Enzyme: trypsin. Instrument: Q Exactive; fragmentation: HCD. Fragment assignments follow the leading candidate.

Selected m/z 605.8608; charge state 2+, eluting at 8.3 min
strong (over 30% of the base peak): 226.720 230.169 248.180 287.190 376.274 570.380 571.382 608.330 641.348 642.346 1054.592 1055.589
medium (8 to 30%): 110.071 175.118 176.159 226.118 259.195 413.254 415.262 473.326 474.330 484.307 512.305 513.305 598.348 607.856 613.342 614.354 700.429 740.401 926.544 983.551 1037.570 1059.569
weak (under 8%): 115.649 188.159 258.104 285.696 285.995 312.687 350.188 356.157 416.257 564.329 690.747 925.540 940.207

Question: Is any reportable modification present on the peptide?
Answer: Yes, the peptide has a TMT 6/10/11-plex tag on the N-terminus and a TMT 6/10/11-plex tag on K7.

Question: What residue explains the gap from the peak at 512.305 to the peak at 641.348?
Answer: Between the peaks lies a gap of 129.043, matching glutamate (E), for which the residue mass is 129.043.

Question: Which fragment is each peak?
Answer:
m/z 376.274: y1 +K[TMT6plex]
m/z 473.326: y2 +P
m/z 570.380: y3 +P
m/z 287.190: b1 +[TMT6plex]-G
m/z 512.305: b3 +PQ
m/z 641.348: b4 +E
m/z 259.195: a1
m/z 484.307: a3
m/z 613.342: a4
m/z 230.169: whole tag

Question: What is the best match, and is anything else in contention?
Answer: [TMT6plex]-GPQEPPK[TMT6plex]
Estimated probability: 98%
Alternatives: nothing close